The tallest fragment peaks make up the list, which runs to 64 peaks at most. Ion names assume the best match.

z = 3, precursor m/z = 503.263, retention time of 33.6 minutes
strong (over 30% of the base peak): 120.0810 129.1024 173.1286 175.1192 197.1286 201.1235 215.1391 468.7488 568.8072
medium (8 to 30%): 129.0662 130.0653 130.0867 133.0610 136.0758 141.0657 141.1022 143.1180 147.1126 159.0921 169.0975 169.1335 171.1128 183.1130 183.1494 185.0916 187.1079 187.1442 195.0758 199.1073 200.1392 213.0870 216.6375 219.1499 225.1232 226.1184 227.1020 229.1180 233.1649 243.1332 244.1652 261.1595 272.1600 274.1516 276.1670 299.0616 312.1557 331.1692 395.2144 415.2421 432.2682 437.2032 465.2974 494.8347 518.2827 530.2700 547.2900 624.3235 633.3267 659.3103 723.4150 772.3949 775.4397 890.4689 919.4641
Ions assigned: y1 = 175.1192 | y3 = 432.2682 | y3^2+ = 216.6375 | y4 = 547.2900 | y4^2+ = 274.1516 | y6^2+ = 395.2144 | y7^2+ = 468.7488 | y8^2+ = 518.2827 | y9^2+ = 568.8072 | y10^2+ = 633.3267 | b2 = 243.1332 | y3-NH3 = 415.2421 | y4-NH3 = 530.2700 | y5-NH3 = 659.3103 | y6-NH3 = 772.3949 | y7-NH3 = 919.4641 | y10-H2O^2+ = 624.3235 | b2-H2O = 225.1232 | a2 = 215.1391 | int(TV-CO) = 173.1286 | int(TV-H2O) = 183.1130 | int(TV) = 201.1235 | int(FL-CO) = 233.1649 | int(FL) = 261.1595 | imm. F = 120.0810
ID: ELETVFLEDTRR
Confidence in the match: 99%
Molecular formula: C65H106N18O23
Explained intensity: 51%
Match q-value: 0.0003
Protein match: Coatomer subunit beta (AA0117_g11783, A0A177D3Q4)
Position in protein: 640-651

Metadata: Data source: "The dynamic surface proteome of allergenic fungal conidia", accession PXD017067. The study profiles surface-exposed and secreted proteins of allergenic fungal conidia by trypsin shaving, comparing the Aspergillus fumigatus surface proteome across growth temperatures and germination stages, and extends the comparison to Alternaria alternata, Penicillium rubens and Cladosporium herbarum. Sample conditions: organism: Alternaria alternata; material: resting conidia. The digestion used trypsin. The instrument used was Q Exactive.